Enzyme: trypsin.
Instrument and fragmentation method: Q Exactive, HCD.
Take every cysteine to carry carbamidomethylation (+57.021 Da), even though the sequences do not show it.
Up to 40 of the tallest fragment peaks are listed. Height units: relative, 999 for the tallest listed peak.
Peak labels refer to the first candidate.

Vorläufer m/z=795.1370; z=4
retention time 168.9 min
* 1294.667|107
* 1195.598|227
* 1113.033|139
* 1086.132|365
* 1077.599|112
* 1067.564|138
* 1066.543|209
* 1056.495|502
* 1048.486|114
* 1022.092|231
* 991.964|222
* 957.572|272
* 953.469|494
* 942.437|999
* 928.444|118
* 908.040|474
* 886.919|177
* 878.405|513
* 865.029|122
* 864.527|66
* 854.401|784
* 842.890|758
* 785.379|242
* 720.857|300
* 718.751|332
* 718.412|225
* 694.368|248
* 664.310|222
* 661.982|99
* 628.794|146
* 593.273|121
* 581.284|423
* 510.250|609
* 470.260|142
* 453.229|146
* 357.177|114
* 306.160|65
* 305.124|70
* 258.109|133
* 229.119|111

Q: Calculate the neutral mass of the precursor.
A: Mass (neutral) 3176.519 Da, computed as (m/z − 1.00728) × 4.

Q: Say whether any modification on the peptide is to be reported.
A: The answer is no.

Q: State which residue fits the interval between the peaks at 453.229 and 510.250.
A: Taking the difference yields 57.021, in agreement with glycine (G), residue mass 57.021.

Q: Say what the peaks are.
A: 306.160 y2+, 453.229 y3+, 510.250 y4+, 581.284 y5+, 694.368 y6+, 854.401 y7+, 953.469 y8+, 1066.543 y9+, 1195.598 y10+, 1294.667 y11+, 1048.486 b9+, 593.273 b10++, 628.794 b11++, 664.310 b12++, 720.857 b13++, 785.379 b14++, 842.890 b15++, 878.405 b16++, 942.437 b17++, 991.964 b18++, 1056.495 b19++, 1113.033 b20++, 229.119 int. VE, 357.177 int. QVE, 470.260 int. QVEL

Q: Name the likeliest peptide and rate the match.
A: NRVDFDMAVHAALEDAQVELVCLAGFMR [very strong, 99%]

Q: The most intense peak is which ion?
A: That's b17++ at m/z 942.437, in other words the first 17 residues (NRVDFDMAVHAALEDAQ), charge 2+.

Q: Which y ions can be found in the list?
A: y2, y3, y4, y5, y6, y7, y8, y9, y10 and y11.

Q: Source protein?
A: Trifunctional purine biosynthetic protein adenosine-3 (NEMVEDRAFT_v1g114087, A7SD96), residues 884 to 911.

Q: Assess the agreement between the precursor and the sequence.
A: Against the calculated m/z of 795.1374, the error is -0.5 ppm.